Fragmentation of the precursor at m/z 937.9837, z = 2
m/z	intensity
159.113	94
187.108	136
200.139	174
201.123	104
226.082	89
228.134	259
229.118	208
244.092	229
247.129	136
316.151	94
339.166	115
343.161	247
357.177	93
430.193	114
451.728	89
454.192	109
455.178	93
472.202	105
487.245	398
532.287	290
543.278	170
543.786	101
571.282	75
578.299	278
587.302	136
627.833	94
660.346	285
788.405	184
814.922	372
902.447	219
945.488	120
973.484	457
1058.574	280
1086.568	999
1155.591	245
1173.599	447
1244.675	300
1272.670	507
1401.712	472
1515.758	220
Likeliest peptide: RDFIQQNALSVENLDI (99%)
Modified residues: none; Elemental formula: C81H131N23O28; Precursor mass error: -0.3 ppm; Share of listed intensity explained: 94%; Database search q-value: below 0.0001; Protein match: DNA gyrase subunit B (gyrB, A1AZ36); Order not shown by the fragments: R1-I4, D15-I16
Peaks accounted for:
159.113	94	int SV-CO
187.108	136	int SV
200.139	174	int NL-CO
201.123	104	int LS
226.082	89	int EN-H2O
228.134	259	int NL
229.118	208	y2-H2O
244.092	229	int EN
247.129	136	y2
316.151	94	int SVE
339.166	115	int ENL-H2O
343.161	247	int VEN
357.177	93	int ENL
430.193	114	int SVEN
451.728	89	unknown
454.192	109	unknown
455.178	93	unknown
472.202	105	int ENLD
487.245	398	b8^2
532.287	290	b4
543.278	170	unknown
543.786	101	b9^2
571.282	75	unknown
578.299	278	b10-H2O^2
587.302	136	b10^2
627.833	94	b11-H2O^2
660.346	285	b5
788.405	184	b6
814.922	372	b14^2
902.447	219	b7
945.488	120	a8
973.484	457	b8
1058.574	280	a9
1086.568	999	b9
1155.591	245	b10-H2O
1173.599	447	b10
1244.675	300	a11
1272.670	507	b11
1401.712	472	b12
1515.758	220	b13

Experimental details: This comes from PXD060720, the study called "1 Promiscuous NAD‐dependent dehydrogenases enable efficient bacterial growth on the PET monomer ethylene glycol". Source species: Paracoccus denitrificans SD1. Sample details: material: cells. Digested with trypsin. Measured on Orbitrap Exploris 480 (HCD).